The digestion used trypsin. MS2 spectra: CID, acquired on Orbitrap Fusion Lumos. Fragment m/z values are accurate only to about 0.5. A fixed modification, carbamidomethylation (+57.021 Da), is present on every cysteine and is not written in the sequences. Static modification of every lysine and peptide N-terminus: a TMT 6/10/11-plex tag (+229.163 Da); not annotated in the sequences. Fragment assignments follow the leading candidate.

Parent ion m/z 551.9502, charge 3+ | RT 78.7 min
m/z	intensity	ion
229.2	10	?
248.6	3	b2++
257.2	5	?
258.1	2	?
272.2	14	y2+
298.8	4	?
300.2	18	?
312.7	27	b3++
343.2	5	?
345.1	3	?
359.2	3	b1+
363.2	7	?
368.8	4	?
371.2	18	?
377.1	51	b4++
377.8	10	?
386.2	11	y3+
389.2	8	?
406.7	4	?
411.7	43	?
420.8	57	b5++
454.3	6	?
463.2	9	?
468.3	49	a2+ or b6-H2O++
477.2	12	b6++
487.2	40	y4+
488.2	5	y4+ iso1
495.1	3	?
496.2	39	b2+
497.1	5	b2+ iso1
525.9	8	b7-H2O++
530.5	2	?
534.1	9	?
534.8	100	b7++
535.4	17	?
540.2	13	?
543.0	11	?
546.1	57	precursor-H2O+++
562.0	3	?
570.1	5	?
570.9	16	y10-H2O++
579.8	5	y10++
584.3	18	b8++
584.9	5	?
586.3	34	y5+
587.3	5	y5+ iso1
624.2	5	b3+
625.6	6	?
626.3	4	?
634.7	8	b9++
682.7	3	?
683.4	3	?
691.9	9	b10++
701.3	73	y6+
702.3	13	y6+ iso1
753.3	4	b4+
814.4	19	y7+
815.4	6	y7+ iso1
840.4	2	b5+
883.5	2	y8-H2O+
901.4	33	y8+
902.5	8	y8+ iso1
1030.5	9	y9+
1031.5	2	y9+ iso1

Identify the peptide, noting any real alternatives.
EHQESLDVTNPR
Estimated probability: 99%

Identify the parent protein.
Cytochrome P450 2C6 (Cyp2c6, P05178), residues 250 to 261; the same sequence is also encoded elsewhere (other genes: 10).

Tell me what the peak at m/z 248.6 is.
Peak at m/z 248.6, assigned b2++: the first 2 residues (EH), charge 2+.